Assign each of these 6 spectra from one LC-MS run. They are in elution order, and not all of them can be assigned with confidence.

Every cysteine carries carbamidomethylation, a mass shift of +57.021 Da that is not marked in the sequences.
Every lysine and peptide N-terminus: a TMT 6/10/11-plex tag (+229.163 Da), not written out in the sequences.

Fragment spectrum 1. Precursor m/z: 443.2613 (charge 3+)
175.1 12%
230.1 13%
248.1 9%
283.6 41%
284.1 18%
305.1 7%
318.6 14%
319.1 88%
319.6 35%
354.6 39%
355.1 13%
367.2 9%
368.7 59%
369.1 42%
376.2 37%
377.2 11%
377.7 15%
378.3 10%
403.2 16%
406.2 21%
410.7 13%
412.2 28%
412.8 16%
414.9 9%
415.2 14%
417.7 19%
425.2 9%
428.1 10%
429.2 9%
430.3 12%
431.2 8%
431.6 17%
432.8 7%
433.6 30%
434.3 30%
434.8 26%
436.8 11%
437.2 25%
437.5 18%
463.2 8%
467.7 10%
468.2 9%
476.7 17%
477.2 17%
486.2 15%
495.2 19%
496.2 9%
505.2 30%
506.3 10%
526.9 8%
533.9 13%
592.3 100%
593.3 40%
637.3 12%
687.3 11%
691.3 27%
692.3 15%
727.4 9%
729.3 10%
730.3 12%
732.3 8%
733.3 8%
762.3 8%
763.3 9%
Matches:
  QHAAVSEK - 99%
Mods: only the fixed ones
Precursor neutral mass: 1326.762 Da
Residues whose order the peaks leave open: Q1-H2
Fragment assignments:
175.1 12% none
230.1 13% none
248.1 9% b2^2
283.6 41% b3^2
284.1 18% none
305.1 7% none
318.6 14% none
319.1 88% b4^2
319.6 35% none
354.6 39% none
355.1 13% none
367.2 9% none
368.7 59% b5^2
369.1 42% none
376.2 37% y1
377.2 11% y1 13C
377.7 15% none
378.3 10% none
403.2 16% none
406.2 21% none
410.7 13% none
412.2 28% b6^2
412.8 16% none
414.9 9% none
415.2 14% none
417.7 19% none
425.2 9% none
428.1 10% none
429.2 9% none
430.3 12% none
431.2 8% none
431.6 17% none
432.8 7% none
433.6 30% none
434.3 30% none
434.8 26% none
436.8 11% none
437.2 25% none
437.5 18% none
463.2 8% none
467.7 10% none
468.2 9% none
476.7 17% b7^2 or y7-18^2
477.2 17% none
486.2 15% none
495.2 19% b2
496.2 9% none
505.2 30% y2
506.3 10% y2 13C
526.9 8% none
533.9 13% none
592.3 100% y3
593.3 40% y3 13C
637.3 12% b4
687.3 11% none
691.3 27% y4
692.3 15% y4 13C
727.4 9% none
729.3 10% none
730.3 12% none
732.3 8% none
733.3 8% none
762.3 8% y5
763.3 9% none

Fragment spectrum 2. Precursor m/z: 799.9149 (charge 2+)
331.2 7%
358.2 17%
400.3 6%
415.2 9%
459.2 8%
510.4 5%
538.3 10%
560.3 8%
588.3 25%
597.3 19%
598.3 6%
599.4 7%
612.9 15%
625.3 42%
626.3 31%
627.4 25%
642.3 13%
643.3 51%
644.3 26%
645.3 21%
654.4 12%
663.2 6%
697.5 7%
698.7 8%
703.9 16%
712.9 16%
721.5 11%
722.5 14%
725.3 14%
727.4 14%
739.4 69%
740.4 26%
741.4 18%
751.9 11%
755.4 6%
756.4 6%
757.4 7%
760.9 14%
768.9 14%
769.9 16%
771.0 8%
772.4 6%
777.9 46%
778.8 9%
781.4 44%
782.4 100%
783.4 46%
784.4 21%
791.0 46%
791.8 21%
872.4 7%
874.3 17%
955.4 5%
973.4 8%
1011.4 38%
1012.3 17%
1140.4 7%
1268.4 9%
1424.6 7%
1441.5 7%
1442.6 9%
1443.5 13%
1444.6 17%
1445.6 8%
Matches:
  TQEHFTHNTVR - 99%
Mods: only the fixed ones
Precursor neutral mass: 1597.815 Da
Residues whose order the peaks leave open: H7-N8
Fragment assignments:
331.2 7% b1
358.2 17% y3-17
400.3 6% none
415.2 9% none
459.2 8% b2
510.4 5% none
538.3 10% none
560.3 8% a3
588.3 25% b3
597.3 19% none
598.3 6% none
599.4 7% none
612.9 15% b8^2
625.3 42% none
626.3 31% y5
627.4 25% none
642.3 13% none
643.3 51% none
644.3 26% none
645.3 21% none
654.4 12% none
663.2 6% b9^2
697.5 7% a4
698.7 8% none
703.9 16% none
712.9 16% b10^2
721.5 11% none
722.5 14% none
725.3 14% b4
727.4 14% y6
739.4 69% none
740.4 26% none
741.4 18% none
751.9 11% none
755.4 6% none
756.4 6% none
757.4 7% none
760.9 14% none
768.9 14% none
769.9 16% none
771.0 8% none
772.4 6% none
777.9 46% none
778.8 9% none
781.4 44% none
782.4 100% none
783.4 46% none
784.4 21% none
791.0 46% p-18^2
791.8 21% none
872.4 7% b5
874.3 17% y7
955.4 5% b6-18
973.4 8% b6
1011.4 38% y8
1012.3 17% y8 13C
1140.4 7% y9
1268.4 9% y10
1424.6 7% b10
1441.5 7% none
1442.6 9% none
1443.5 13% none
1444.6 17% none
1445.6 8% none

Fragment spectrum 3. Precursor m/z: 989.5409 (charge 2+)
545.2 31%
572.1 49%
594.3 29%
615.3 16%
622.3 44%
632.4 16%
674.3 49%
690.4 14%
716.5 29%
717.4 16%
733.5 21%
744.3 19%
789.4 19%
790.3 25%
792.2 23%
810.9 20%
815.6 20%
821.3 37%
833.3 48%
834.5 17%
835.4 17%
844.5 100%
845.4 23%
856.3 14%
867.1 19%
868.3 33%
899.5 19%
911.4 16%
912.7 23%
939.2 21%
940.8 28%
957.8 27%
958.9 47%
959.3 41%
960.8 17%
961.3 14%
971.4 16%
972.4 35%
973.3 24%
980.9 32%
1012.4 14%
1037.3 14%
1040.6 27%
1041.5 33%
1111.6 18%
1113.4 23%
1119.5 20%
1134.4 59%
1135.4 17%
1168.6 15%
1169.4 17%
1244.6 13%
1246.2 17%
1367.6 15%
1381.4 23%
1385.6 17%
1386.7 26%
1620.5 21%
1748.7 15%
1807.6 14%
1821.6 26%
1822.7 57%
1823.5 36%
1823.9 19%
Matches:
  EKQPVAGSEGAQYR - 99%
Mods: only the fixed ones
Precursor neutral mass: 1977.067 Da
Residues whose order the peaks leave open: E1-K2, P4-V5, S8-E9, G10-R14
Fragment assignments:
545.2 31% none
572.1 49% none
594.3 29% y5
615.3 16% none
622.3 44% none
632.4 16% none
674.3 49% none
690.4 14% none
716.5 29% b2
717.4 16% b2 13C
733.5 21% none
744.3 19% none
789.4 19% none
790.3 25% none
792.2 23% none
810.9 20% none
815.6 20% none
821.3 37% none
833.3 48% none
834.5 17% none
835.4 17% none
844.5 100% b3
845.4 23% b3 13C
856.3 14% none
867.1 19% none
868.3 33% none
899.5 19% none
911.4 16% none
912.7 23% none
939.2 21% none
940.8 28% none
957.8 27% none
958.9 47% none
959.3 41% none
960.8 17% none
961.3 14% none
971.4 16% none
972.4 35% none
973.3 24% none
980.9 32% p-18^2
1012.4 14% none
1037.3 14% none
1040.6 27% b5
1041.5 33% none
1111.6 18% b6
1113.4 23% none
1119.5 20% none
1134.4 59% y11
1135.4 17% y11 13C
1168.6 15% b7
1169.4 17% none
1244.6 13% y12-18
1246.2 17% none
1367.6 15% none
1381.4 23% none
1385.6 17% none
1386.7 26% none
1620.5 21% none
1748.7 15% none
1807.6 14% none
1821.6 26% none
1822.7 57% none
1823.5 36% none
1823.9 19% none

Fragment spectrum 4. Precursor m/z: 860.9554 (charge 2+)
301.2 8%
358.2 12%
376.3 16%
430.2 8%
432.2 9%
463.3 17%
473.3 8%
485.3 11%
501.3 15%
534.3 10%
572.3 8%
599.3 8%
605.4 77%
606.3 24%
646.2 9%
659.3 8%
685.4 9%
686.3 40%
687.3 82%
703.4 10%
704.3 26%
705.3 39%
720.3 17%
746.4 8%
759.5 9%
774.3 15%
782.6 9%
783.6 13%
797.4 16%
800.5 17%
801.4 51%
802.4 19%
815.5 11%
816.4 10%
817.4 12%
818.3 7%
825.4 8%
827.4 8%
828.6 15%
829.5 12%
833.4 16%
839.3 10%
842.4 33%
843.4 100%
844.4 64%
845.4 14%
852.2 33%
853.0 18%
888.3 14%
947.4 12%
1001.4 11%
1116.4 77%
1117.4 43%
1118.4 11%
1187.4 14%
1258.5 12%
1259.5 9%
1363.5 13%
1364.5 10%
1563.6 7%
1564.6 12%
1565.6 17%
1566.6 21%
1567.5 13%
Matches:
  QCQQNLDAASK - 99%
Mods: only the fixed ones
Precursor neutral mass: 1719.896 Da
Residues whose order the peaks leave open: C2-Q3
Fragment assignments:
301.2 8% none
358.2 12% b1
376.3 16% y1
430.2 8% none
432.2 9% none
463.3 17% y2
473.3 8% none
485.3 11% none
501.3 15% none
534.3 10% y3
572.3 8% none
599.3 8% none
605.4 77% y4
606.3 24% y4 13C
646.2 9% b3
659.3 8% none
685.4 9% none
686.3 40% none
687.3 82% none
703.4 10% y5-17
704.3 26% none
705.3 39% none
720.3 17% y5
746.4 8% a4
759.5 9% none
774.3 15% b4
782.6 9% none
783.6 13% none
797.4 16% none
800.5 17% none
801.4 51% none
802.4 19% none
815.5 11% y6-18
816.4 10% none
817.4 12% none
818.3 7% none
825.4 8% none
827.4 8% none
828.6 15% none
829.5 12% none
833.4 16% y6
839.3 10% none
842.4 33% none
843.4 100% none
844.4 64% none
845.4 14% none
852.2 33% p-18^2
853.0 18% none
888.3 14% b5
947.4 12% y7
1001.4 11% b6
1116.4 77% b7
1117.4 43% b7 13C
1118.4 11% none
1187.4 14% b8
1258.5 12% b9
1259.5 9% b9 13C
1363.5 13% none
1364.5 10% none
1563.6 7% none
1564.6 12% none
1565.6 17% none
1566.6 21% none
1567.5 13% none

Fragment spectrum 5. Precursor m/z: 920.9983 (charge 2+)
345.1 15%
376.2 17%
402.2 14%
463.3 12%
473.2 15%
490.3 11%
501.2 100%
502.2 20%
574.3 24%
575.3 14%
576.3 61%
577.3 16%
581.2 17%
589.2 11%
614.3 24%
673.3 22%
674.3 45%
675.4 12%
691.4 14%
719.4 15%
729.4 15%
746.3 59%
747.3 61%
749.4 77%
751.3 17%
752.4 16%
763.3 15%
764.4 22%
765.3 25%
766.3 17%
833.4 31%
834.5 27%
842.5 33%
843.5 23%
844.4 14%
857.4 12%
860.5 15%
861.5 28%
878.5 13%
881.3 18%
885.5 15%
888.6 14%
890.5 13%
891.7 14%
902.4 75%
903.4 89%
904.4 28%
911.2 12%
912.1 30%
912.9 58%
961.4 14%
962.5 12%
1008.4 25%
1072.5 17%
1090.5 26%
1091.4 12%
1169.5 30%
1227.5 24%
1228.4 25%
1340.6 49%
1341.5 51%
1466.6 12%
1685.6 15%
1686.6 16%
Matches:
  GVDLHEQSQQNK - 99%
Mods: only the fixed ones
Precursor neutral mass: 1839.982 Da
Residues whose order the peaks leave open: G1-D3
Fragment assignments:
345.1 15% none
376.2 17% y1
402.2 14% none
463.3 12% none
473.2 15% a3 or y2-17
490.3 11% y2
501.2 100% b3
502.2 20% b3 13C
574.3 24% none
575.3 14% none
576.3 61% none
577.3 16% none
581.2 17% none
589.2 11% none
614.3 24% b4
673.3 22% none
674.3 45% none
675.4 12% none
691.4 14% none
719.4 15% y10-18^2
729.4 15% y4-17
746.3 59% y4
747.3 61% none
749.4 77% none
751.3 17% b5
752.4 16% none
763.3 15% none
764.4 22% none
765.3 25% none
766.3 17% none
833.4 31% y5
834.5 27% none
842.5 33% none
843.5 23% none
844.4 14% none
857.4 12% none
860.5 15% none
861.5 28% none
878.5 13% none
881.3 18% none
885.5 15% none
888.6 14% none
890.5 13% none
891.7 14% none
902.4 75% none
903.4 89% none
904.4 28% none
911.2 12% none
912.1 30% p-18^2
912.9 58% p-17^2
961.4 14% y6
962.5 12% none
1008.4 25% b7
1072.5 17% y7-18
1090.5 26% y7
1091.4 12% y7 13C
1169.5 30% none
1227.5 24% y8
1228.4 25% none
1340.6 49% y9
1341.5 51% y9 13C
1466.6 12% none
1685.6 15% none
1686.6 16% none

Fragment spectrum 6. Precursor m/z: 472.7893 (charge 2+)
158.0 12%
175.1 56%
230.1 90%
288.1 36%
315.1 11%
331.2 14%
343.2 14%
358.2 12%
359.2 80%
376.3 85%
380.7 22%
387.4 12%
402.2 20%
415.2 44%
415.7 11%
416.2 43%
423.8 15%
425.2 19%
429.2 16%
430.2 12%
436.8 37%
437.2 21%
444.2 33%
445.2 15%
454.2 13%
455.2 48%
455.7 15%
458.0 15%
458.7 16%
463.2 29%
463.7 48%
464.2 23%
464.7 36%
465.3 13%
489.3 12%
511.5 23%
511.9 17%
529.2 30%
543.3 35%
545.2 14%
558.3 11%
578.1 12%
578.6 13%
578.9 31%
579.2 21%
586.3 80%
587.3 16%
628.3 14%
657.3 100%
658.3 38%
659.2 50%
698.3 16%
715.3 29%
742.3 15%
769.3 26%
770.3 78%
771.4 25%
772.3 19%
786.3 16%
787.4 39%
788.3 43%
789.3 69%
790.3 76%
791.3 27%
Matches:
  EVAGALR - 45%
  EVGAALR - 5%
  another sequence or form - 50%
Precursor neutral mass: 943.564 Da
Fragment assignments for the leading candidate:
158.0 12% y1-17
175.1 56% y1
230.1 90% none
288.1 36% y2
315.1 11% none
331.2 14% a1
343.2 14% none
358.2 12% none
359.2 80% y3 or b1
376.3 85% none
380.7 22% none
387.4 12% none
402.2 20% none
415.2 44% none
415.7 11% none
416.2 43% y4
423.8 15% none
425.2 19% none
429.2 16% none
430.2 12% none
436.8 37% none
437.2 21% none
444.2 33% none
445.2 15% none
454.2 13% none
455.2 48% none
455.7 15% none
458.0 15% none
458.7 16% none
463.2 29% none
463.7 48% p-18^2
464.2 23% none
464.7 36% none
465.3 13% none
489.3 12% none
511.5 23% none
511.9 17% none
529.2 30% b3
543.3 35% none
545.2 14% none
558.3 11% a4
578.1 12% none
578.6 13% none
578.9 31% none
579.2 21% none
586.3 80% y6
587.3 16% y6 13C
628.3 14% none
657.3 100% b5
658.3 38% b5 13C
659.2 50% none
698.3 16% none
715.3 29% none
742.3 15% none
769.3 26% none
770.3 78% b6
771.4 25% b6 13C
772.3 19% none
786.3 16% none
787.4 39% none
788.3 43% none
789.3 69% none
790.3 76% none
791.3 27% none

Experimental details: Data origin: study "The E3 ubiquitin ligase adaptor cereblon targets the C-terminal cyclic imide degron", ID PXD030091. The study's record names Homo sapiens and Bos taurus. Digested with trypsin. Precursors were fragmented using CID; instrument: Orbitrap Fusion Lumos. MS2 resolution: low (0.5 m/z tolerance).